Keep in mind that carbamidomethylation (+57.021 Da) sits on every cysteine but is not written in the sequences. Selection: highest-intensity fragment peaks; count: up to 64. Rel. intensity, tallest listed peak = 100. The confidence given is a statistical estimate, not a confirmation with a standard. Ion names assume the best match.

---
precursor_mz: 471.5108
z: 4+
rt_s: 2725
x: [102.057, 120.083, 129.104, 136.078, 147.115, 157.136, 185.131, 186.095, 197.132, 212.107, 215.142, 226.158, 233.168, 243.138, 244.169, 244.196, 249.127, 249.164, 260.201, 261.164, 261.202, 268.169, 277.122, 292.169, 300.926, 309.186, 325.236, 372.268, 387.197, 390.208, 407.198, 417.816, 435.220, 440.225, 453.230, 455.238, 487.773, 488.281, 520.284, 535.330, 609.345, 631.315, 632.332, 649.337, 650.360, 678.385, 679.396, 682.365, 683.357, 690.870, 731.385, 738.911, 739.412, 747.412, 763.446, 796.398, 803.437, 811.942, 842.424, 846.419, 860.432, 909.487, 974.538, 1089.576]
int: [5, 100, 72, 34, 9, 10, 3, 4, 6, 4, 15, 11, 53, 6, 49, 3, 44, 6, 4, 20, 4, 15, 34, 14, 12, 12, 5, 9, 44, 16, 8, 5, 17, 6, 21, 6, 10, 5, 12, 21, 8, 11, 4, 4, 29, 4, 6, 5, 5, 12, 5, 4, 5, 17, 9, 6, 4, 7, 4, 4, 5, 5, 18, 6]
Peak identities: imm. E = 102.057, imm. F = 120.083, y1-H2O = 129.104, imm. Y = 136.078, y1 = 147.115, int. PN = 212.107, int. EL-CO = 215.142, y2-H2O = 226.158, a2 = 233.168, int. EL = 243.138, y2 = 244.169, int. FE-CO = 249.127, b2 = 261.164, y4²⁺ = 268.169, int. FE = 277.122, int. YK = 292.169, y3 = 372.268, b3 = 390.208, int. YKD = 407.198, y8²⁺ = 487.773, int. LYKD = 520.284, y4 = 535.330, y10²⁺ = 609.345, y5 = 650.360, y11-NH3²⁺ = 682.365, y11²⁺ = 690.870, int. PNLDYK = 731.385, y12-NH3²⁺ = 738.911, y12-NH3²⁺ M+1 = 739.412, y12²⁺ = 747.412, y6 = 763.446, y13²⁺ = 811.942, b7 = 909.487, y8 = 974.538, y9 = 1089.576
Interpretation: LFELYKDPNLDYKPK - 99%
Mods: none | Elemental formula: C90H135N19O25 | Monoisotopic mass: 1881.9877 Da | Precursor error: +14.0 ppm | Backbone bonds with an ion: 12 of 14 | Residues the ladder does not order: L1-F2, P8-N9

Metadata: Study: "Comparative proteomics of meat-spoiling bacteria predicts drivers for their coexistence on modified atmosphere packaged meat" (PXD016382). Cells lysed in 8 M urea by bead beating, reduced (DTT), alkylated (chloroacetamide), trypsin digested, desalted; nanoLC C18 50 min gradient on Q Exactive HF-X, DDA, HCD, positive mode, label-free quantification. Sample details: material: bacterial cells; medium: meat simulation medium; time: exponential growth phase. Proteins were proteolysed with trypsin. Spectra were acquired by HCD fragmentation; the instrument was Q Exactive HF-X.